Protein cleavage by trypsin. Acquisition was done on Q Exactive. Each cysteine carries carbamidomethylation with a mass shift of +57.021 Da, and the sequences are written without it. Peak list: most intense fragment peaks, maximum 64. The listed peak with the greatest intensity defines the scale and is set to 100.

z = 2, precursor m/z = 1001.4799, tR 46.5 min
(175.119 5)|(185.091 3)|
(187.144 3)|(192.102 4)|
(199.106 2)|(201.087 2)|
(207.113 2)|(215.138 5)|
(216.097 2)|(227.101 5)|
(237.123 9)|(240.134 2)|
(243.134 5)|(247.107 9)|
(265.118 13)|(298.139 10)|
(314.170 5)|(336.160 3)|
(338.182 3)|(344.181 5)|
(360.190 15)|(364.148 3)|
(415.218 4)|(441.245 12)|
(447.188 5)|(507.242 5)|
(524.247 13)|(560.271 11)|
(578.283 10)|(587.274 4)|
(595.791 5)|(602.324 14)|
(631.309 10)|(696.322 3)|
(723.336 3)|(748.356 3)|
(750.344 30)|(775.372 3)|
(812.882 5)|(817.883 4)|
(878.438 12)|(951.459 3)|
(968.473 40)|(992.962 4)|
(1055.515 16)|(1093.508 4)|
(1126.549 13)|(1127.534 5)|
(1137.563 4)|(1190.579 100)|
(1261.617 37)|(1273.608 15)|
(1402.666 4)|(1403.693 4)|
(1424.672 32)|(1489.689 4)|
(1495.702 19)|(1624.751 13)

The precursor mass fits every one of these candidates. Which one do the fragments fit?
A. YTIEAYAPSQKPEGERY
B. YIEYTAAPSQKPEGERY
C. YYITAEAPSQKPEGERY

A - YTIEAYAPSQKPEGERY. b and y ions with a match: 17 for A, 9 for B and 9 for C.

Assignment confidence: 99%
What each peak is:
338.18,y2
524.25,y4
750.34,y6
878.44,y7
1093.51,y9
1190.58,y10
595.79,y10^2
1261.62,y11
631.31,y11^2
1424.67,y12
1495.70,y13
748.36,y13^2
1624.75,y14
812.88,y14^2
265.12,b2
507.24,b4
578.28,b5
587.27,y10-NH3^2
247.11,b2-H2O
360.19,b3-H2O
560.27,b5-H2O
723.34,b6-H2O
237.12,a2
992.96,prec-NH3^2
185.09,internal PS
187.14,internal TI-CO
199.11,internal PE-CO
201.09,internal EA
215.14,internal TI
216.10,internal SQ
227.10,internal PE
243.13,internal IE
314.17,internal IEA
344.18,internal TIE
364.15,internal EAY
415.22,internal TIEA
441.25,internal PSQK